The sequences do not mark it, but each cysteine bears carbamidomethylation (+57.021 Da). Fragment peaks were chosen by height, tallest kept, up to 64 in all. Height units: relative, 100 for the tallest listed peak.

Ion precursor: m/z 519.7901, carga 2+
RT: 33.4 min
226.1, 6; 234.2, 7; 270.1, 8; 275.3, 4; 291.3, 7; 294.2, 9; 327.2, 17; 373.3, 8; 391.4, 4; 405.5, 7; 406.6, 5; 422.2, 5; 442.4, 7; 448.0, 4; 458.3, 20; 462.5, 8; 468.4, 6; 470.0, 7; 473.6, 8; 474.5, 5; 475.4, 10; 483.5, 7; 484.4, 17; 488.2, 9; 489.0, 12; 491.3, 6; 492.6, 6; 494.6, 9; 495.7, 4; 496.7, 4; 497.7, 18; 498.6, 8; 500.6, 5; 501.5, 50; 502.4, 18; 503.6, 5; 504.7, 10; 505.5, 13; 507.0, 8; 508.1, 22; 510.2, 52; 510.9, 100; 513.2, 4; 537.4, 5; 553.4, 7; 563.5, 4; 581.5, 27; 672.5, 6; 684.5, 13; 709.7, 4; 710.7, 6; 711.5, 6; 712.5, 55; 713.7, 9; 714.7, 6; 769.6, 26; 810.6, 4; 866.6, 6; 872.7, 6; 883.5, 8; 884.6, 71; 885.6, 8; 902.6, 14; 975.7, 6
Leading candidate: R(+10)VTTLMGDK(+8)
Estimated probability: 99%
Not ruled out: -
Precursor error: -0.2 ppm; Cleavages seen: 7 of 8; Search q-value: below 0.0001; Precursor neutral mass: 1037.566 Da
Interpreted peaks:
- y2, 270.1
- y3, 327.2
- y4, 458.3
- y6, 672.5
- y8, 872.7
- b4, 468.4
- b5, 581.5
- b6, 712.5
- b7, 769.6
- b8, 884.6
- b5-H2O, 563.5
- b8-H2O, 866.6
- a6, 684.5
- parent-H2O²⁺, 510.9
- b6+i, 713.7
- b8+i, 885.6

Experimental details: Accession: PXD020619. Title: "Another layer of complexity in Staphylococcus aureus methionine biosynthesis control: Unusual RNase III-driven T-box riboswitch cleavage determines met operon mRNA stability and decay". Sampled organism(s): Staphylococcus aureus subsp. aureus str. Newman. The peptides result from digestion with trypsin. Precursor fragmentation: CID. Fragment m/z values are accurate only to about 0.5.